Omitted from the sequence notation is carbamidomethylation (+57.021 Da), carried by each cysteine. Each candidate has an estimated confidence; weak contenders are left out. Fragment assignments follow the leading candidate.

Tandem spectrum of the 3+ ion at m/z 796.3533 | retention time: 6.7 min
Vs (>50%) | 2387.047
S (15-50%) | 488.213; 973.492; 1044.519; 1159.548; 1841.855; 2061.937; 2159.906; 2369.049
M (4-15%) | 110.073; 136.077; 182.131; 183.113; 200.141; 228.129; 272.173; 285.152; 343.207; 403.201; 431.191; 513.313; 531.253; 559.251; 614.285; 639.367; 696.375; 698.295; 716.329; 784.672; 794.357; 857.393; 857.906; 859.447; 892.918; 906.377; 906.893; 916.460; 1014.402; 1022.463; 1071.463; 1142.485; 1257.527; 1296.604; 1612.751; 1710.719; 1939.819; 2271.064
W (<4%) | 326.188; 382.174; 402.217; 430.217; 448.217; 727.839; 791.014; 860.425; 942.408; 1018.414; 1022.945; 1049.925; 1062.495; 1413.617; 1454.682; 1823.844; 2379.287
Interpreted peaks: 110.073 imm H | 136.077 imm Y | 200.141 a2 | 272.173 y2 | 285.152 b3 | 326.188 y3-NH3 | 343.207 y3 | 430.217 b4-H2O | 431.191 b4-NH3 | 448.217 b4 | 488.213 b5-NH3 | 513.313 y5 | 559.251 b6-NH3 | 614.285 b13-H2O++ | 639.367 y7-H3PO4 | 696.375 y8-H3PO4 | 716.329 b8-H2O | 727.839 y16-H3PO4++ | 794.357 y8 | 857.393 y19-H3PO4++ | 859.447 y9-H3PO4 | 892.918 y20-H3PO4++ | 906.377 y19++ | 916.460 y10-H3PO4 | 973.492 y11-H3PO4 | 1014.402 b22-NH3++ | 1044.519 y12-H3PO4 | 1049.925 b23-NH3++ | 1071.463 y11 | 1142.485 y12 | 1159.548 y13-H3PO4 | 1257.527 y13 | 1296.604 y14-H3PO4 | 1413.617 b16-NH3 | 1454.682 y16-H3PO4 | 1612.751 y18-H3PO4 | 1710.719 y18 | 1841.855 y21-H3PO4 | 1939.819 y21 | 2061.937 y23-H3PO4 | 2159.906 y23 | 2387.047 prec
Suggested sequence: QVGYGATGTGTHDAGGYGGS[Phospho]GIAPR (confident, 99%)
Molecular formula: C97H148N31O38P
Error: +1.7 ppm
Explained intensity: 77%
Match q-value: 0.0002
Order not fixed by the main ion series: Q1-V2, G5-A6, G8-H12, G15-Y17, G18-S20, G21-I22, P24-R25

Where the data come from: Experimental condition: organism: Hordeum vulgare; strain: Golden Promise; material: embryo; extract: phosphopeptide enrichment (HAMMOC, titania). The enzyme used for digestion was trypsin. MS/MS acquired on TripleTOF 5600.